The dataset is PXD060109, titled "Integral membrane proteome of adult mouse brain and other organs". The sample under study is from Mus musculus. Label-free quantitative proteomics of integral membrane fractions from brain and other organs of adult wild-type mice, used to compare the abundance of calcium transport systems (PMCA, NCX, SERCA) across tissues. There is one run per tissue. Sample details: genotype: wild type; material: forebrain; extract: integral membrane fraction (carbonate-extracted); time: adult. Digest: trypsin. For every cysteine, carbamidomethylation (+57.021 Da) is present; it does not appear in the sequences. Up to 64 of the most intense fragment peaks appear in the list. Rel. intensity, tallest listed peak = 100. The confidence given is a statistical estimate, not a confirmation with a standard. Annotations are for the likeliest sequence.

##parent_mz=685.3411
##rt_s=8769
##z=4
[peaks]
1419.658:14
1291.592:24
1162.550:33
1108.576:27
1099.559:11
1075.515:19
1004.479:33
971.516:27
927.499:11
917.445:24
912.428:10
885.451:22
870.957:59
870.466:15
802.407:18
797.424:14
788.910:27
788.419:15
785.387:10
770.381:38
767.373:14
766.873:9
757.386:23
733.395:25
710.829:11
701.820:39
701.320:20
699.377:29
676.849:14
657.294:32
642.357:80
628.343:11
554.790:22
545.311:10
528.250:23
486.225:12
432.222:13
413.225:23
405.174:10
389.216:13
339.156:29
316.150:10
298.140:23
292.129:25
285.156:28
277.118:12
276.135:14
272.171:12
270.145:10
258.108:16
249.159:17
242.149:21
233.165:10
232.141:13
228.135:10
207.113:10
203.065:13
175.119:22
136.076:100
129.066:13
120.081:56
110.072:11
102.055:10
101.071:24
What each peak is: {"175.119": "y1 +R", "413.225": "y3 +TH", "207.113": "y3++", "528.250": "y4 +D", "657.294": "y5 +E", "770.381": "y6 +L", "917.445": "y7 +F", "1004.479": "y8 +S", "1075.515": "y9 +A", "1162.550": "y10 +S", "1291.592": "y11 +E", "1419.658": "y12 +Q", "766.873": "y13++ +I", "912.428": "y16++ +GAY", "228.135": "b2 +IN", "285.156": "b3 +G", "545.311": "b5 +IF", "802.407": "b7 +EQ", "701.320": "y12-H2O++", "701.820": "y12-NH3++", "785.387": "b7-NH3", "129.066": "internal GA", "242.149": "internal QL", "258.108": "internal EQ", "277.118": "internal FE", "292.129": "internal GAY", "405.174": "internal FEQ", "432.222": "internal NGIF", "101.071": "imm Q", "102.055": "imm E", "110.072": "imm H", "120.081": "imm F", "136.076": "imm Y", "767.373": "y13++ isotope"}
Peptide: INGIFEQLGAYIQESASFLEDTHR (confidence 0.99)
Formula: C122H184N32O40; Matched intensity: 56%; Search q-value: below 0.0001; Protein: Mitofusin-2 (Mfn2, Q80U63); Protein positions: 39-62; Protein's organism: Mus musculus; Order taken from the database: I1-N2, I4-F5, E6-Q7, G9-Y11, T22-H23